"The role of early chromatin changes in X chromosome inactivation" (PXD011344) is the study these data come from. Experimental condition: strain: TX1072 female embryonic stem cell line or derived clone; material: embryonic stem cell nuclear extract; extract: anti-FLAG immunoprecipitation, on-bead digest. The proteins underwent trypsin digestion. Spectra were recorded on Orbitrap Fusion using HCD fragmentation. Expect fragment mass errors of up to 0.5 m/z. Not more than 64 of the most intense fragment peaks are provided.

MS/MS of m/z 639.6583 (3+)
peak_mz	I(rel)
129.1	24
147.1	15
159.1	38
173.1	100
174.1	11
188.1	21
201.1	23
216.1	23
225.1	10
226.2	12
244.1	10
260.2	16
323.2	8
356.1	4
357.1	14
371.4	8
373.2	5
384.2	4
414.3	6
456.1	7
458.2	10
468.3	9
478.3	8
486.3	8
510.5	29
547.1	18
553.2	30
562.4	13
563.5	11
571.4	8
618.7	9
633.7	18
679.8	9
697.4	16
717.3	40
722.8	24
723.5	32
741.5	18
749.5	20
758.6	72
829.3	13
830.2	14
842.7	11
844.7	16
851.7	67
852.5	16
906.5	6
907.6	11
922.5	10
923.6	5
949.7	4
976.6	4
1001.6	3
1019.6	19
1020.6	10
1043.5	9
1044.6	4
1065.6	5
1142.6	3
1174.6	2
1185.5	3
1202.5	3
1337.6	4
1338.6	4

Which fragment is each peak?
147.1 y1+; 260.2 y2+; 486.3 y4+; 906.5 y7+; 1043.5 y8+; 1142.6 y9+; 679.8 y11++; 722.8 y12++; 758.6 y13++; 851.7 y14++; 216.1 b2+; 510.5 b13+++; 829.3 b14++; 553.2 b14+++; 129.1 y1-H2O+; 468.3 y4-H2O+; 749.5 y13-H2O++; 384.2 b3-H2O+; 456.1 b4-NH3+; 188.1 a2+; 633.7 parent-H2O+++; 159.1 imm(W); 1044.6 y8+ 13C

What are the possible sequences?
NTWASSQVHTRYPEIK
Probability: 99%

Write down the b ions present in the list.
b2, b13 and b14.

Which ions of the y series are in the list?
y1, y2, y4, y7, y8, y9, y11, y12, y13 and y14.

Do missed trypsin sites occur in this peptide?
Cleavage did not occur after R11; the total is 1.

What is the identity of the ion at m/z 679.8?
You are looking at y11++ at m/z 679.8, which corresponds to the last 11 residues (SQVHTRYPEIK), charge 2+.